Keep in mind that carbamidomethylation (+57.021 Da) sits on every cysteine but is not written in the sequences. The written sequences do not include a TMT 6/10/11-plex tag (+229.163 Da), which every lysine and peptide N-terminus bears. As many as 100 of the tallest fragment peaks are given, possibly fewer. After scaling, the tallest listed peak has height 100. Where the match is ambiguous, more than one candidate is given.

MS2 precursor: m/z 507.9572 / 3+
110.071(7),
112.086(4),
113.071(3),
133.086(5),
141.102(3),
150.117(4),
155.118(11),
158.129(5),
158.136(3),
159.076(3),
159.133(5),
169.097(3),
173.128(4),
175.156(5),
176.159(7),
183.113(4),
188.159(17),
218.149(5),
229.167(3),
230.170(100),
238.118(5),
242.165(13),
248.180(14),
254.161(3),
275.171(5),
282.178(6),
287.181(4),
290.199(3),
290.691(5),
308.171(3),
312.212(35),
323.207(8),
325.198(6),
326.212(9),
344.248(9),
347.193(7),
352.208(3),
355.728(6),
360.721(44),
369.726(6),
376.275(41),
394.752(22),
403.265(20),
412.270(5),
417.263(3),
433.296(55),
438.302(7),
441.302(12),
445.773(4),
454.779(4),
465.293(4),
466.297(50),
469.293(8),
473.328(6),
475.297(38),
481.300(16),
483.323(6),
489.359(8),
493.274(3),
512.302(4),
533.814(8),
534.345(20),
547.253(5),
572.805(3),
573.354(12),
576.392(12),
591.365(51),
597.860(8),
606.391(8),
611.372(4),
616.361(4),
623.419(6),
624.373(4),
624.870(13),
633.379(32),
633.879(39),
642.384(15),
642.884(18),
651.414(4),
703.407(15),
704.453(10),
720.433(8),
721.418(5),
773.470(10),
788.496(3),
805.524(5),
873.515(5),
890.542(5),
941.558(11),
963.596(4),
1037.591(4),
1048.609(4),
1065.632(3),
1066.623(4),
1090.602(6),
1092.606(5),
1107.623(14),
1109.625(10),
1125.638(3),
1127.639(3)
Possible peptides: {"PRPAS(+79.97)LGTGK": "99%"}
Mass error: +1.0 ppm
Intensity explained: 47%
Bonds covered: 8 of 9
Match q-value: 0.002
Protein: Specifically androgen-regulated gene protein (SARG, Q9BW04)
Order not fixed by the main ion series: P1-R2
Peak identities: [(112.086, "immonium R-NH3"), (230.170, "whole tag"), (242.165, "b2^2"), (282.178, "b3-NH3^2"), (287.181, "y4-H2O^2"), (290.691, "b3^2"), (325.198, "int RPA"), (326.212, "b4^2"), (360.721, "b5-H3PO4^2"), (376.275, "y1"), (417.263, "b6-H3PO4^2"), (433.296, "y2"), (445.773, "b7-H3PO4^2"), (466.297, "b2-NH3"), (475.297, "p-H3PO4^3"), (483.323, "b2"), (534.345, "y3"), (573.354, "y4-H2O"), (591.365, "y4"), (623.419, "a4"), (651.414, "b4"), (704.453, "y5"), (720.433, "b5-H3PO4"), (773.470, "y6-H3PO4"), (890.542, "b7-H3PO4"), (941.558, "y8-H3PO4"), (1048.609, "b9-H3PO4")]

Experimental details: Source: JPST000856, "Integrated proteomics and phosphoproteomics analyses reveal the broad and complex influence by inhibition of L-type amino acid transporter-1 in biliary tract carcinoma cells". Organism: Homo sapiens. Experimental condition: strain: KKU-213; material: biliary tract cancer cells; extract: IMAC phosphopeptide enrichment. The digest was prepared with trypsin. Tandem mass spectra were obtained on Q Exactive.